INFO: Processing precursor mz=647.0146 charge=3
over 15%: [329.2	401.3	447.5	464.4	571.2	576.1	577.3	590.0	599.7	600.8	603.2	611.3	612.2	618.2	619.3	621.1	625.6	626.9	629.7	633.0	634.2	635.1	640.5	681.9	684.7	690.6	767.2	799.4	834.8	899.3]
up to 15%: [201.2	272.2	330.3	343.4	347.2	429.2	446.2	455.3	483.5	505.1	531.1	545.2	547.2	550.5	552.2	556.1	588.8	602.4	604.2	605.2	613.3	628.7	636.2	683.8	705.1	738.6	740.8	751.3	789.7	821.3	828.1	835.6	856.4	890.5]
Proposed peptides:
  (+43.01)-VEADLAGHGQEVLIGLFK | moderate, 80%
Precursor neutral mass: 1938.022 Da
Identified fragments: y17++ 899.3; y15++ 799.4; b11++ 576.1; b12++ 625.6; y16++ 834.8; b13++ 681.9; y6+ 690.6; b5+ 571.2; y4+ 464.4; y11++ 621.1; b9++ 447.5; b14++ 738.6; y4-H2O+ 446.2; b2+ 272.2

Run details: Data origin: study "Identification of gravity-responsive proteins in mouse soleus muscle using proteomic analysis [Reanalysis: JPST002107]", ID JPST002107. Taxon: Mus musculus. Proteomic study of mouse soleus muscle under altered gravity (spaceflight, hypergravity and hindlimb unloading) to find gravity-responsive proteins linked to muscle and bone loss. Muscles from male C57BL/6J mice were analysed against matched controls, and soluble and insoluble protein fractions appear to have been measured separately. Conditions of this sample: strain: C57BL/6J; material: soleus muscle; treatment: hypergravity. Protease for the digest: trypsin. The peptides were measured on LTQ Orbitrap Elite. Fragments were measured at unit resolution, so match them within 0.5 m/z.